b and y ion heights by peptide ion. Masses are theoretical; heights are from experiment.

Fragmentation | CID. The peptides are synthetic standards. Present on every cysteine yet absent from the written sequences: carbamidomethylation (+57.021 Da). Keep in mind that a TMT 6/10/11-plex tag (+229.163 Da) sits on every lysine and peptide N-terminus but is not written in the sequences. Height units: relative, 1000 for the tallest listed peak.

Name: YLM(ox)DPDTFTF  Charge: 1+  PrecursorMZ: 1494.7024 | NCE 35
506.318,99 b2
653.353,70 b3
727.330,42 y6
768.380,1000 b4
842.357,14 y7
980.460,437 b6
989.392,28 y8
1081.507,85 b7
1102.476,42 y9
1228.576,310 b8
1329.623,620 b9

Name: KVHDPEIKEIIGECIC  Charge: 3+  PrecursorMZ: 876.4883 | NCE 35
292.133,25 y2
294.218,25 b1++
343.752,12 b2++
412.281,100 b3++
452.163,38 y3
469.795,975 b4++
518.321,12 b5++
581.206,25 y4
582.843,88 b6++
587.428,75 b1
638.227,50 y5
639.385,50 b7++
675.852,25 y9++
686.497,88 b2
732.394,38 y10++
751.311,125 y6
796.915,62 y11++
818.013,763 b8++
823.555,363 b3
845.441,1000 y12++
864.395,38 y7
882.535,188 b9++
902.955,12 y13++
938.582,550 b4
971.484,25 y14++
993.438,25 y8
995.619,562 b11++
1021.018,25 y15++
1024.130,112 b12++
1088.651,325 b13++
1164.678,25 b6
1168.666,100 b14++
1225.208,200 b15++
1350.696,25 y9
1463.780,25 y10
1689.875,262 y12

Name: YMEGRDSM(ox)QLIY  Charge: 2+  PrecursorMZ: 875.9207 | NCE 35
393.234,40 b1
491.237,40 b6++
524.274,20 b2
536.308,10 y4
608.270,30 b8++
653.317,120 b3
672.300,90 b9++
683.343,50 y5
710.338,20 b4
728.842,340 b10++
770.375,30 y6
785.384,1000 b11++
866.439,210 b5
981.466,110 b6
1068.498,10 b7
1098.525,50 y9
1215.534,10 b8
1227.567,20 y10
1358.608,30 y11
1456.676,20 b10

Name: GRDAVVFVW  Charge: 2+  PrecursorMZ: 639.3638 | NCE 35
205.097,50 y1
287.192,20 b1
304.166,60 y2
315.182,20 b4++
364.716,50 b5++
414.250,210 b6++
443.293,20 b2
451.234,10 y3
487.785,1000 b7++
537.319,730 b8++
558.320,160 b3
720.408,10 y6
728.425,50 b5
827.494,150 b6
974.562,250 b7
1073.630,140 b8

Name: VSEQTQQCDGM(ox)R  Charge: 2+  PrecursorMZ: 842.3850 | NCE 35
329.239,100 b1
379.176,300 y3
545.313,100 b3
673.372,100 b4
774.419,100 b5
902.478,100 b6
1030.537,100 b7
1305.594,1000 b9
1355.531,100 y11

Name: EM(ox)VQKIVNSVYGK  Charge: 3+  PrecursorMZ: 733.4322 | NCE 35
359.213,222 b1
376.276,667 y1
433.297,333 y2
506.248,111 b2
545.820,222 b5++
554.832,444 y8++
596.361,1000 y3
602.362,667 b6++
651.896,778 b7++
695.429,333 y4
708.918,556 b8++
752.434,333 b9++
782.461,333 y5
797.490,333 y10++
801.968,444 b10++
847.024,111 y11++
883.500,333 b11++
896.504,556 y6
912.010,222 b12++
920.542,222 y12++
995.572,333 y7
1090.633,222 b5
1108.656,222 y8

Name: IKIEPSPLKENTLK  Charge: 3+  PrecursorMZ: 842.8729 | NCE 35
343.254,52 b1
350.760,21 b2++
376.276,562 y1
407.302,10 b3++
471.823,125 b4++
489.360,83 y2
520.349,52 b5++
563.865,42 b6++
590.407,115 y3
595.879,94 y6++
612.392,21 b7++
652.421,21 y7++
668.934,52 b8++
700.512,448 b2
704.450,510 y4
744.464,62 y9++
792.990,688 y10++
813.596,167 b3
833.493,1000 y5
847.563,21 b9++
857.511,42 y11++
912.084,271 b10++
914.053,146 y12++
942.639,510 b4
969.106,104 b11++
1019.629,135 b12++
1039.692,21 b5
1076.171,135 b13++
1092.682,271 y13++
1126.724,135 b6
1190.751,42 y6
1336.860,83 b8
1400.888,42 y8
1584.973,83 y10
1714.015,10 y11

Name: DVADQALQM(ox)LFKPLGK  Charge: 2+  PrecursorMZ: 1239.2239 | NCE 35
433.297,111 y2
630.330,556 b4
643.434,1000 y4
758.388,222 b5
829.425,333 b6
918.010,111 b12++
924.563,222 y12++
942.509,333 b7
982.076,111 y13++
1000.692,333 y5
1017.595,111 y14++
1067.129,444 y15++
1070.568,333 b8
1147.760,333 y6
1217.603,444 b9
1260.844,111 y7
1407.880,111 y8
1477.756,111 b11
1535.938,111 y9
1649.022,111 y10
1835.014,778 b12
1848.118,222 y12

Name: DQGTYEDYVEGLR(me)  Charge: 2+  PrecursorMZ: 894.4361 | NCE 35
345.197,170 b1
359.240,130 y3
473.256,70 b2
488.283,30 y4
530.277,50 b3
587.351,70 y5
629.801,10 y10++
631.325,90 b4
750.414,920 y6
794.388,120 b5
865.441,270 y7
923.431,160 b6
994.484,90 y8
1038.458,1000 b7
1157.547,100 y9
1201.521,220 b8
1258.595,60 y10
1300.589,130 b9
1315.616,150 y11
1429.632,250 b10
1443.675,130 y12
1486.654,100 b11
1599.738,120 b12

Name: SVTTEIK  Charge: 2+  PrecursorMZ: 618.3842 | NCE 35
317.202,440 b1
360.229,10 y4++
376.276,930 y1
410.753,10 y5++
416.271,400 b2
460.287,10 y6++
489.360,1000 y2
517.318,380 b3
719.450,610 y4
747.409,950 b5
820.498,890 y5
860.493,420 b6
919.566,360 y6

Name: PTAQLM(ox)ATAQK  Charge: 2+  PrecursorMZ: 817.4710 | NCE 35
575.371,500 y3
627.366,1000 b4
676.419,500 y4
740.450,1000 b5
747.456,500 y5
894.492,500 y6